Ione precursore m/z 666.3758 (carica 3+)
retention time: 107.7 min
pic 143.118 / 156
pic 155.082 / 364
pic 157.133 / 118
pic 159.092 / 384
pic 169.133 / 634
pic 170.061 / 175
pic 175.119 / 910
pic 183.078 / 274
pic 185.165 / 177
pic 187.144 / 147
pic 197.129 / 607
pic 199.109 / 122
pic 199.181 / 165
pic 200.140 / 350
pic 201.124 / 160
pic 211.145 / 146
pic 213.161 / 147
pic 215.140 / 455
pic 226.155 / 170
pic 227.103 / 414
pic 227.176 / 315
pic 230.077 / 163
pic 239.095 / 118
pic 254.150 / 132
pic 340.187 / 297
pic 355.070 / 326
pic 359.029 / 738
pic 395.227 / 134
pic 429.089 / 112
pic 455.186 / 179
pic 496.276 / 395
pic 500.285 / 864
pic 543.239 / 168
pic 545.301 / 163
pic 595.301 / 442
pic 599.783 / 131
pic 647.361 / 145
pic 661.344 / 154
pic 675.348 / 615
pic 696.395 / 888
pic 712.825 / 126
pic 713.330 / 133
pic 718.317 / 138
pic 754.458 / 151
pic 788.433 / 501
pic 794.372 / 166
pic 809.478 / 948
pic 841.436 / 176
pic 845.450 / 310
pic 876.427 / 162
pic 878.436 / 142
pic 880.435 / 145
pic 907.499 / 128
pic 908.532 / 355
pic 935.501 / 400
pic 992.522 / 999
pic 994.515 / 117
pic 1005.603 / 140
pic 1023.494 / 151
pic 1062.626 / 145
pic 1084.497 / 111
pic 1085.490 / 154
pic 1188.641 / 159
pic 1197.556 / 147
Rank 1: IFREEIFGPVLTVTTFK
Conf.: 0.99
Modified residues: none
Calculated mass: 1996.1033 Da
Precursor mass error: +1.1 ppm
Backbone bonds with an ion: 9 of 16
Protein match: Aldehyde dehydrogenase (NAD(+)) (Pden_1051, A1B0W8)
Observed mass: 1996.106 Da
Order not shown by the fragments: I1-E5, T12-V13, T15-K17
Fragment matches:
m/z 254.15: internal GPV
m/z 340.19: y_6-17(2+)
m/z 395.23: y_3
m/z 496.28: y_4
m/z 545.30: b_9(2+)
m/z 675.35: b_5
m/z 696.40: y_6
m/z 788.43: b_6
m/z 809.48: y_7
m/z 907.50: a_7
m/z 935.50: b_7
m/z 992.52: b_8
m/z 1005.60: y_9
m/z 1062.63: y_10
m/z 1188.64: b_10

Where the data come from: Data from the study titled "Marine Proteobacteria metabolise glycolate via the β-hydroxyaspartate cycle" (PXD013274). Species: Paracoccus denitrificans PD1222. The sample: strain: PD1222; material: cells; time: mid-exponential phase; extract: SDS lysate, tryptic peptides (SP3). Enzyme: trypsin. Acquisition was done on Q Exactive.